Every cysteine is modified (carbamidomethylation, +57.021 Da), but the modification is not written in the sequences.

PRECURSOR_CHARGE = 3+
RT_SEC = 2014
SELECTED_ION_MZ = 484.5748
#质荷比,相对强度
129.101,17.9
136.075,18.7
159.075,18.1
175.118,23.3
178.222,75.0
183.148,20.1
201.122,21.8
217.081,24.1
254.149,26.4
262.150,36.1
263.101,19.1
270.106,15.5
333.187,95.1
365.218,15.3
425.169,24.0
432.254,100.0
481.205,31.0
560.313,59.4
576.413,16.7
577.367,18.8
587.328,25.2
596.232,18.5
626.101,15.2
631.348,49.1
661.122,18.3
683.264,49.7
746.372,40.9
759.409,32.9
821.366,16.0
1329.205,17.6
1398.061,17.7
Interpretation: LSAASEFDAQVASR (99%)
Formula: C61H98N18O23 | Monoisotopic mass: 1450.7052 Da | Precursor error: -1.8 ppm | Bond coverage: 8 of 13 | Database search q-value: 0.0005 | Taxon: Mycolicibacterium smegmatis | Order taken from the database: L1-S2, A3-F7
Matched peaks: [(159.075, "internal SA"), (175.118, "y1"), (201.122, "b2"), (217.081, "internal SE"), (254.149, "b3-H2O"), (262.150, "y2"), (263.101, "internal FD"), (333.187, "y3"), (432.254, "y4"), (560.313, "y5"), (631.348, "y6"), (746.372, "y7"), (821.366, "b8")]

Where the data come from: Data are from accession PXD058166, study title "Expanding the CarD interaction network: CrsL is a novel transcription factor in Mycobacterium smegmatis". Sample origin: Mycolicibacterium smegmatis. Recorded for this sample: material: cells; genotype: CarD-FLAG; treatment: anhydrotetracycline induction; dose: 1 ng/mL anhydrotetracycline; time: stationary phase (24 h); medium: Middlebrook 7H9 with 0.2% glycerol and 0.05% Tween 80; extract: anti-FLAG immunoprecipitation eluate. Peptides were generated by digestion with trypsin. For these measurements the instrument was Orbitrap Fusion Lumos and fragmentation was done by HCD.